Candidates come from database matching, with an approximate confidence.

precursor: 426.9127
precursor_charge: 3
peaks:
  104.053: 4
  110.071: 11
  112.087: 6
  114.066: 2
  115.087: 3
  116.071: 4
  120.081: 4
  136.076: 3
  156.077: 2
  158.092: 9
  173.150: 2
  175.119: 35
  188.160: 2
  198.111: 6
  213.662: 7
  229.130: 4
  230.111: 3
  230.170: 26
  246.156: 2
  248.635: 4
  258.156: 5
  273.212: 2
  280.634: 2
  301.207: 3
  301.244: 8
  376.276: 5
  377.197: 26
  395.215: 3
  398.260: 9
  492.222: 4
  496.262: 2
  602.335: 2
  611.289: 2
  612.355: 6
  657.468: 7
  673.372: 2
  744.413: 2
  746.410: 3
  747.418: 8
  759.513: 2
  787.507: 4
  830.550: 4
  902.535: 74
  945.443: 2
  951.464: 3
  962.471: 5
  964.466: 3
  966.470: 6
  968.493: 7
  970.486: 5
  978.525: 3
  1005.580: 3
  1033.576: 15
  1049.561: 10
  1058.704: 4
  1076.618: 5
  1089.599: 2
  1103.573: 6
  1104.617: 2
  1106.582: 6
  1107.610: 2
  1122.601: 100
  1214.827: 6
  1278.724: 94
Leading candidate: (tmt)-AK(tmt)Q(deam)DMAR [confident]
Elemental formula: C48[13C]8H97N13[15N]2O16S | Precursor error: -0.4 ppm | Explained intensity: 53% | Bonds covered: 5 of 6
Assignments: [(1278.724, "prec"), (902.535, "b4"), (175.119, "y1"), (230.170, "whole tag"), (377.197, "y3"), (1033.576, "b5"), (158.092, "y1-NH3"), (112.087, "imm(R-NH3)"), (1076.618, "a6"), (229.130, "y2-NH3"), (104.053, "imm(M)"), (787.507, "b3"), (492.222, "y4"), (1005.580, "a5"), (301.207, "b1"), (978.525, "y6"), (246.156, "y2"), (759.513, "a3"), (273.212, "a1"), (1104.617, "b6"), (602.335, "K(tmt)Q(deam)D internal")]

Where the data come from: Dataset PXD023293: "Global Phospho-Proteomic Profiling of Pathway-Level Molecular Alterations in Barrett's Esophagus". Sample: Homo sapiens. The digest was prepared with trypsin. The experiment used Q Exactive HF-X as its mass spectrometer. The peak lists were processed by MaxQuant, which moves fragments of known charge to their 1+ m/z.